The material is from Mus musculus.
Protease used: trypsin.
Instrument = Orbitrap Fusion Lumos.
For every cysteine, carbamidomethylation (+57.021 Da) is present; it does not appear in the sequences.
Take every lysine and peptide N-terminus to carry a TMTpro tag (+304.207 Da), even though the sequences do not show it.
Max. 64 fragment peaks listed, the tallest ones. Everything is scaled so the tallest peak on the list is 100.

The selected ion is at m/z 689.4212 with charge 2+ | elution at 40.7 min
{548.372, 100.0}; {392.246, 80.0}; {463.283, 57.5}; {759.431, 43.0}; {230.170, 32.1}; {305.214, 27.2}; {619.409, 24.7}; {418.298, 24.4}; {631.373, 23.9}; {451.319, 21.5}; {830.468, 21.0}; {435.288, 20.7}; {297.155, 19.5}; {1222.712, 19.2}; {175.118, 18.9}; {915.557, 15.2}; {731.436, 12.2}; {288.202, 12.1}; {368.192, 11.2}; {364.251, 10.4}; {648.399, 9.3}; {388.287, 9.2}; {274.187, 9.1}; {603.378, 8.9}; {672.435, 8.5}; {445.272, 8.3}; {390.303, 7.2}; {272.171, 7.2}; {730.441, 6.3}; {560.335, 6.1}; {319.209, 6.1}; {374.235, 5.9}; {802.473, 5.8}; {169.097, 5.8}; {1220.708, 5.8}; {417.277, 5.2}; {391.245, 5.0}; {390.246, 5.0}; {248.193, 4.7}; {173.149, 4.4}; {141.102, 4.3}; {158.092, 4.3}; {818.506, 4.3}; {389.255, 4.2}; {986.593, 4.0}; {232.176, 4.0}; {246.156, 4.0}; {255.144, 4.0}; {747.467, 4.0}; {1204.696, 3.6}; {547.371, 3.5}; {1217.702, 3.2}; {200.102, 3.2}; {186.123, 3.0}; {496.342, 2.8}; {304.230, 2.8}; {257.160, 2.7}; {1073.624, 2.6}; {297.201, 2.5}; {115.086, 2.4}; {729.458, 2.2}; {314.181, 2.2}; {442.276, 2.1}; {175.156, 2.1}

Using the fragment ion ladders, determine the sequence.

A neutral mass of 1376.828 Da follows from the precursor at m/z 689.4212 with charge 2+.

The y series goes from the C-terminus, and its starting value is water plus a proton (19.018):
y1 451.319: +432.301 = K(+304.21)
y2 548.372: +97.053 = P
y3 619.409: +71.037 = A
y4 747.467: +128.058 = Q
y5 818.506: +71.039 = A
y6 915.557: +97.051 = P
y7 986.593: +71.036 = A
Last y ion to MH+: 391.24 = S with the terminal +304.21

b ions read from the N-terminal end; the starting point is a proton (1.007):
b1 392.246: +391.239 = S with the terminal +304.21
b2 463.283: +71.037 = A
b3 560.335: +97.052 = P
b4 631.373: +71.038 = A
b5 759.431: +128.058 = Q
b6 830.468: +71.037 = A
MH+ - H2O - last b ion: 529.36 = a gap, perhaps K(+304.21) + P

Answer: the peptide is SAPAQAPK, with calculated mass 1376.827 Da.

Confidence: 0.99
Identified fragments:
  548.372 y2
  392.246 b1
  463.283 b2
  759.431 b5
  305.214 cleaved tag
  619.409 y3
  631.373 b4
  451.319 y1
  830.468 b6
  435.288 a2
  297.155 int PAQ
  915.557 y6
  731.436 a5
  368.192 int APAQ
  364.251 a1
  603.378 a4
  445.272 b2-H2O
  730.441 y4-NH3
  560.335 b3
  374.235 y4++
  802.473 a6
  169.097 int AP
  141.102 int AP-CO
  818.506 y5
  986.593 y7
  747.467 y4
  200.102 int AQ
  729.458 y4-H2O